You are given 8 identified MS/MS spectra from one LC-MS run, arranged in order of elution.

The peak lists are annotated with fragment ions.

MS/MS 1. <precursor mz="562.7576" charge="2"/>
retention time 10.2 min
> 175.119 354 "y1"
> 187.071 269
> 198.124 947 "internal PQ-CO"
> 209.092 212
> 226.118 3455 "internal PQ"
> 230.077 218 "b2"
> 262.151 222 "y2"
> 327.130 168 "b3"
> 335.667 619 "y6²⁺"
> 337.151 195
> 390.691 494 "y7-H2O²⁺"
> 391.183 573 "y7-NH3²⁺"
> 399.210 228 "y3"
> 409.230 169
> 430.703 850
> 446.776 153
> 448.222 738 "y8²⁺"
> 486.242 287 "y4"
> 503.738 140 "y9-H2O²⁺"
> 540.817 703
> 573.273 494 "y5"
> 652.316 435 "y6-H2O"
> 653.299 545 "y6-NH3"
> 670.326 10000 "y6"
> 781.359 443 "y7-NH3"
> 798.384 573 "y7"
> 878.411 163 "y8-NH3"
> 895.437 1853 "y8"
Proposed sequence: [Carbamyl]-GEPQPSSHSR
Estimated probability: 99%
Modifications: carbamylation on the N-terminus
Theoretical neutral mass: 1123.5006 Da
Intensity explained: 90%
Organism: Homo sapiens

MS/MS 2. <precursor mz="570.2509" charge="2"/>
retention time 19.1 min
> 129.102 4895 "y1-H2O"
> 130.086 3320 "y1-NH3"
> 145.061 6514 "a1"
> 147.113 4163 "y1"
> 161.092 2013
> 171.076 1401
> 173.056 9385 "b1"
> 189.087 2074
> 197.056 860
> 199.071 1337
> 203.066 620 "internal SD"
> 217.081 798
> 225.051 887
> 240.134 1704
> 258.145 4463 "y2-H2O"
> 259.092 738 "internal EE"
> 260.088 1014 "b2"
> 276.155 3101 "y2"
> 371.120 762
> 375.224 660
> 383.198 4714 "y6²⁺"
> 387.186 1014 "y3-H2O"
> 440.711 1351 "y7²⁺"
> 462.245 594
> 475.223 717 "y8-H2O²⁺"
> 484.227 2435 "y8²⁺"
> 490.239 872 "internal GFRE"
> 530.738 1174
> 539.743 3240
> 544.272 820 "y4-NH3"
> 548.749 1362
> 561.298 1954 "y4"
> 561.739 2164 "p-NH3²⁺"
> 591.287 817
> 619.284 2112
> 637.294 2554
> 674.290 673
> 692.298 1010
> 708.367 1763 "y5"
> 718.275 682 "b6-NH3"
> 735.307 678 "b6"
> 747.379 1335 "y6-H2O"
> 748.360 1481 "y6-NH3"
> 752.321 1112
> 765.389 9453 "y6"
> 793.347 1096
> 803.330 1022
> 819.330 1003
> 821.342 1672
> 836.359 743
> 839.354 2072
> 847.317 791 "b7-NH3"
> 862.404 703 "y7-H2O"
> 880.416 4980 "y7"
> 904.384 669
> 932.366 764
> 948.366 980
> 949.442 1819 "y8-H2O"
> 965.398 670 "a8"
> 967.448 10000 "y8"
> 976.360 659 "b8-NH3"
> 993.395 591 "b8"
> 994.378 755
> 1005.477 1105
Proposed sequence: [Carbamyl]-ESDGFREEK
Estimated probability: 99%
Modifications: carbamylation on the N-terminus
Theoretical neutral mass: 1138.4891 Da
Intensity explained: 70%
Organism: Homo sapiens

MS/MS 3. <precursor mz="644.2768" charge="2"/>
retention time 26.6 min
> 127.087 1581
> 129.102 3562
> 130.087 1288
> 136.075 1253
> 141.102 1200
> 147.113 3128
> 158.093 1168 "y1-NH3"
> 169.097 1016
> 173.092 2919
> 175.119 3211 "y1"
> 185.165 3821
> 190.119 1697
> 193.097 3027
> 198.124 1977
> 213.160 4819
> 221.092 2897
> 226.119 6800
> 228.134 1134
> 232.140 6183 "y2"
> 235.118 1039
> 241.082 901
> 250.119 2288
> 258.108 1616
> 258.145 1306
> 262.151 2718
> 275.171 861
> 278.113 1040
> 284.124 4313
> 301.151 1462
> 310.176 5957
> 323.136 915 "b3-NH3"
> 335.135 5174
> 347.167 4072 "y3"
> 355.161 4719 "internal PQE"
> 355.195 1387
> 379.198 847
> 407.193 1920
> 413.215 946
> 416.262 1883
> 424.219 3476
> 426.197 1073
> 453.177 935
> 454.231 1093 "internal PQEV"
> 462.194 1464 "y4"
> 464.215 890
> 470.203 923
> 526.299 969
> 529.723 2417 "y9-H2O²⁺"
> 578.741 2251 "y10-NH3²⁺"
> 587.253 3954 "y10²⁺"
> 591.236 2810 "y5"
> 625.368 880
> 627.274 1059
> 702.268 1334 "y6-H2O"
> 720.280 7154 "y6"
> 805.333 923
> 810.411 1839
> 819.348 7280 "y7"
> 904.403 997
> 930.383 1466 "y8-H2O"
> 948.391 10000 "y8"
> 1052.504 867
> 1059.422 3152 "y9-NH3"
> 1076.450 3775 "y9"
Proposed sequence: [Carbamyl]-APQEVEEDDGR
Estimated probability: 99%
Modifications: carbamylation on the N-terminus
Theoretical neutral mass: 1286.5375 Da
Intensity explained: 42%
Organism: Homo sapiens

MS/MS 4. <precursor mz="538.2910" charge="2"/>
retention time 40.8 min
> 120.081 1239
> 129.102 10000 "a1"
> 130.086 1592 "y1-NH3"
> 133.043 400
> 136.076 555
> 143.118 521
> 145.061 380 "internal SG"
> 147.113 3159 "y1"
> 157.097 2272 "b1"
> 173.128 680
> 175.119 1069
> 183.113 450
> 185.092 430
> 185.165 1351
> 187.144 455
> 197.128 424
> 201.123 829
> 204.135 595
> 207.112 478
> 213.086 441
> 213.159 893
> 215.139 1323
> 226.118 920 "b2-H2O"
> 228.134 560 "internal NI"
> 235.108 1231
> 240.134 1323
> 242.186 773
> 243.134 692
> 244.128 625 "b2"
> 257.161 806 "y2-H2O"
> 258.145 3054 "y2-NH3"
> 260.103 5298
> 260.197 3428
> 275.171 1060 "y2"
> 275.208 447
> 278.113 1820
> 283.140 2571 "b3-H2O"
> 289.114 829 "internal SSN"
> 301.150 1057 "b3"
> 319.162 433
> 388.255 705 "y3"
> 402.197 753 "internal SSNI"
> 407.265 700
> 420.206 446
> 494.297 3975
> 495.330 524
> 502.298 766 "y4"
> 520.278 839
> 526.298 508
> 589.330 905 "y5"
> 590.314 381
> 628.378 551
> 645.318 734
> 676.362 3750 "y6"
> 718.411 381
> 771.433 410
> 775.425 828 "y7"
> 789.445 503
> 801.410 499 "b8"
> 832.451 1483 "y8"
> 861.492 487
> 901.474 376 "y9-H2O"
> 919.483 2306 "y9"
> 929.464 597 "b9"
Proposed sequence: [Carbamyl]-LSGVSSNIQK
Estimated probability: 99%
Modifications: carbamylation on the N-terminus
Theoretical neutral mass: 1074.5669 Da
Intensity explained: 52%
Organism: Homo sapiens

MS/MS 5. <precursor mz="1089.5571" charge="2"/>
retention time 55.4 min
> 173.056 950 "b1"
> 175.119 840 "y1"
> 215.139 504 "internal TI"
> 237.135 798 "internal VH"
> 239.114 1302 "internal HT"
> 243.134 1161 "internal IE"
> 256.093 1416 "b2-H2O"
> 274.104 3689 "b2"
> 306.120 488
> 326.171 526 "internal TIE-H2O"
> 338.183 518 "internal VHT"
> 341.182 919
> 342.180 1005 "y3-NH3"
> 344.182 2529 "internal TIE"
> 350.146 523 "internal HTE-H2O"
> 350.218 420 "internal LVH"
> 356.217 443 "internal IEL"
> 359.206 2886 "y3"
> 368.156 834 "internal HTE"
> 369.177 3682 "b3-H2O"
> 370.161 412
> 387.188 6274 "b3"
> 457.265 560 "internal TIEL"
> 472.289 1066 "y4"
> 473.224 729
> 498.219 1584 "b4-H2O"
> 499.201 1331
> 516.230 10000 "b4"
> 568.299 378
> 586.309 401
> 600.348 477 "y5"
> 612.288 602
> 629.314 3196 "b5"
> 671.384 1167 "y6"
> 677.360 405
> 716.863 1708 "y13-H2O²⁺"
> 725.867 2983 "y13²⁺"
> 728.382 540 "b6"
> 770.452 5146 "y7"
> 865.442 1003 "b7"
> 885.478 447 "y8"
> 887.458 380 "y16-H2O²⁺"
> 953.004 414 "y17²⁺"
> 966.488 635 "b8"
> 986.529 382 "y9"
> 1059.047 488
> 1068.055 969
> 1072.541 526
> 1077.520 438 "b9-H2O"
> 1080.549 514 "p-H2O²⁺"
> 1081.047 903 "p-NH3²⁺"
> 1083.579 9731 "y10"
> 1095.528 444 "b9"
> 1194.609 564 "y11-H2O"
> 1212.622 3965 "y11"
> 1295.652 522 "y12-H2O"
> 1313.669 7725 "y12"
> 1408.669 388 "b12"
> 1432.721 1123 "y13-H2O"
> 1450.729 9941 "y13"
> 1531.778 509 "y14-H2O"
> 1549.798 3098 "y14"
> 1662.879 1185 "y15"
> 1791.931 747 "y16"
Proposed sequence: [Carbamyl]-ETIELVHTEPTDVAQLPSR
Estimated probability: 99%
Modifications: carbamylation on the N-terminus
Theoretical neutral mass: 2177.0964 Da
Intensity explained: 93%
Organism: Homo sapiens

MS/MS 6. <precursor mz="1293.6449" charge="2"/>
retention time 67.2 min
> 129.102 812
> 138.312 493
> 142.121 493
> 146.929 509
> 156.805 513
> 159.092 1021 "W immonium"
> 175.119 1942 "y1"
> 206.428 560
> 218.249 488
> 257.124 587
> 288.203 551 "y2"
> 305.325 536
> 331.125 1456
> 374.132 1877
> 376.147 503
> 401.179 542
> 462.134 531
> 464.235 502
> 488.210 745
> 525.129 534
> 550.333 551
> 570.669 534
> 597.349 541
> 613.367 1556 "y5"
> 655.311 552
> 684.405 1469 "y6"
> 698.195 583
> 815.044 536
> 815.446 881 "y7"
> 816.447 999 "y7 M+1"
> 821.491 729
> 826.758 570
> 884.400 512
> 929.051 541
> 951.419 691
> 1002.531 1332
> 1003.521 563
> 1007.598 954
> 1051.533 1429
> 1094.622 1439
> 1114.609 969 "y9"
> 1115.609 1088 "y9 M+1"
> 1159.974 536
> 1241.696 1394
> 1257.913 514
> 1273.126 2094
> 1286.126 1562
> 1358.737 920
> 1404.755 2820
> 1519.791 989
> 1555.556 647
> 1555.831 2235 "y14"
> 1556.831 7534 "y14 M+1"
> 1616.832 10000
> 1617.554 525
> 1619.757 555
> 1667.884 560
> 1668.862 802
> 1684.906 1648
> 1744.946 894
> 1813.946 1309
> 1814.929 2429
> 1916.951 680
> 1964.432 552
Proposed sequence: WSGSQQVEQPTGSVLWMAPEVIR isolated at M+1
Estimated probability: 85%
Alternative assignments: none of these (prob. 15%)
Modifications: none
Theoretical neutral mass: 2584.2744 Da
Intensity explained: 27%
Organism: Homo sapiens

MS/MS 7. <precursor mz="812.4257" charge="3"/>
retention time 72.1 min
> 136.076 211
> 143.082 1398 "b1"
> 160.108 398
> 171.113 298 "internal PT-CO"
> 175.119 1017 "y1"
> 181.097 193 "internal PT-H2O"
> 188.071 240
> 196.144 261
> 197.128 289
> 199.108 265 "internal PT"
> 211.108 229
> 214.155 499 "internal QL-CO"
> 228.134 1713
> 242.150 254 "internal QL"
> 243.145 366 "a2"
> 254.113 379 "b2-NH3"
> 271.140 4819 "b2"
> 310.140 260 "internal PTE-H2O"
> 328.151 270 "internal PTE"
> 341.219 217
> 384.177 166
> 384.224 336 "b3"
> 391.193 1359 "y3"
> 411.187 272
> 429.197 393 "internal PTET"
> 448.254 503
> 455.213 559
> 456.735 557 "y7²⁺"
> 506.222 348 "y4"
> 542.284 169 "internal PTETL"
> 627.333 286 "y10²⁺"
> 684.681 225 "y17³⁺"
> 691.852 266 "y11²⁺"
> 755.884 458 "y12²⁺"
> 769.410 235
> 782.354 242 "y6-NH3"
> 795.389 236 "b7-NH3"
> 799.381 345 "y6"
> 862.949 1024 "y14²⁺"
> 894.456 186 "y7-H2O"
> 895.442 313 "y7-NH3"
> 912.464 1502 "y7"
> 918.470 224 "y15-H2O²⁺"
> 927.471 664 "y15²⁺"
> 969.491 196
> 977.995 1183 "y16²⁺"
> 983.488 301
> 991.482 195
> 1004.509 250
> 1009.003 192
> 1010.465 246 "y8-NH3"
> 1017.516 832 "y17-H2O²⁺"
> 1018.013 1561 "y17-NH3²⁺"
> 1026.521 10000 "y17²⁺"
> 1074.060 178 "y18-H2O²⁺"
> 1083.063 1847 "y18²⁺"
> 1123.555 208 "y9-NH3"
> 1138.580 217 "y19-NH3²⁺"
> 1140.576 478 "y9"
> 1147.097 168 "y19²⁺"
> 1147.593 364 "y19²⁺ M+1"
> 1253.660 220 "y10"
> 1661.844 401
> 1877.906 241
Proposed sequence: [Carbamyl]-VQLPTETLQELLDLHRDSER
Estimated probability: 99%
Modifications: carbamylation on the N-terminus
Theoretical neutral mass: 2434.2452 Da
Intensity explained: 84%

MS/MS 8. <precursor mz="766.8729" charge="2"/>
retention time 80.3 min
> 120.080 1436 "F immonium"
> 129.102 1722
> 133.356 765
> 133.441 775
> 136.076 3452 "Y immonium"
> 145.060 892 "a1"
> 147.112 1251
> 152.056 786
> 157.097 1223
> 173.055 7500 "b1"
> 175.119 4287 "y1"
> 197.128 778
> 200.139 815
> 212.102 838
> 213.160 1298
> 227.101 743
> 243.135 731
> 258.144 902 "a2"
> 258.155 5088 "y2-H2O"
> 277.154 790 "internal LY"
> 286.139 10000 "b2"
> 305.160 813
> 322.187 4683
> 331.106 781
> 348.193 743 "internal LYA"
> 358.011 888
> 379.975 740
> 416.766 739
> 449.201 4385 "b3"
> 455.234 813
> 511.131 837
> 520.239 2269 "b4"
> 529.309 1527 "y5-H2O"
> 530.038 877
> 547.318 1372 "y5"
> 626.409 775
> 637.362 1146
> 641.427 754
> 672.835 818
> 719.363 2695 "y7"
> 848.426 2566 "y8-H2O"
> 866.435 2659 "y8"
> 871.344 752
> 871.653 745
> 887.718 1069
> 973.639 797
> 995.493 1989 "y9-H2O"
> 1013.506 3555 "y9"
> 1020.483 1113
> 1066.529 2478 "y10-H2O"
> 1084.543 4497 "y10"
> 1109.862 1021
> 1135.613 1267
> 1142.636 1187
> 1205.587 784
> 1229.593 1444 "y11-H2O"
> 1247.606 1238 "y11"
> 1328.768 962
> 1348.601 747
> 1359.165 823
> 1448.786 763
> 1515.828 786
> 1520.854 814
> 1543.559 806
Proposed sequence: [Carbamyl]-ELYAFFGDSLATR
Estimated probability: 99%
Modifications: carbamylation on the N-terminus
Theoretical neutral mass: 1531.7307 Da
Intensity explained: 62%
Organism: Homo sapiens

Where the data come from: The sample under study is from Homo sapiens. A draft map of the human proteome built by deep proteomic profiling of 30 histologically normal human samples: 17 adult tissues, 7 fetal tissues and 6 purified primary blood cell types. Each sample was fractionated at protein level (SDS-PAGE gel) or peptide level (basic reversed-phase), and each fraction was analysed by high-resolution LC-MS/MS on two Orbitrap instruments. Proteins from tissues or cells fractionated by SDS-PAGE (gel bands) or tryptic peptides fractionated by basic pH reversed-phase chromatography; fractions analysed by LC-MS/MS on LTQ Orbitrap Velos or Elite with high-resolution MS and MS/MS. Enzyme used for proteolysis: trypsin. Note that fragmentation was by HCD.